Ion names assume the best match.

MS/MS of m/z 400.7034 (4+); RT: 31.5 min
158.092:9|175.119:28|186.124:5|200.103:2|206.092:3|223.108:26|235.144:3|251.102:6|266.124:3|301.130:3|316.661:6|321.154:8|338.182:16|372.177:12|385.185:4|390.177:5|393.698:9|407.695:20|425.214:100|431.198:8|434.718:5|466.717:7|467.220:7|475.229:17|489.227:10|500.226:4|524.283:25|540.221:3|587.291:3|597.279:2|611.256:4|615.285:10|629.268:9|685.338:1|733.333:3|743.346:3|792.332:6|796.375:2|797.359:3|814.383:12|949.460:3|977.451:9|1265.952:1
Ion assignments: 175.119 = y1 +R; 338.182 = y2 +Y; 425.214 = y3 +S; 524.283 = y4 +V; 186.124 = b2 +GK; 615.285 = b5 +EYH; 743.346 = b6 +Q; 372.177 = b6^2; 814.383 = b7 +A; 407.695 = b7^2; 977.451 = b8 +Y; 489.227 = b8^2; 158.092 = y1-NH3; 321.154 = y2-NH3; 597.279 = b5-H2O; 796.375 = b7-H2O; 797.359 = b7-NH3; 587.291 = a5; 200.103 = internal QA; 223.108 = internal SY-CO; 251.102 = internal SY; 266.124 = internal HQ; 301.130 = internal YH; 500.226 = internal YHQA
Ranking:
1) GKEYHQAYVVSYR	99%
Elemental formula: C73H106N20O21
Precursor mass error: +0.2 ppm
Matched intensity: 75%
Bonds covered: 9 of 12
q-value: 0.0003
Taxon: Salmo salar
Neutral mass: 1598.784 Da
Order not shown by the fragments: G1-K2, E3-H5

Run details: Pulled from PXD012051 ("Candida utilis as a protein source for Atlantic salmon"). The material is from Salmo salar. Sample details: material: blood plasma. Proteolytic enzyme: trypsin. Recorded on Q Exactive.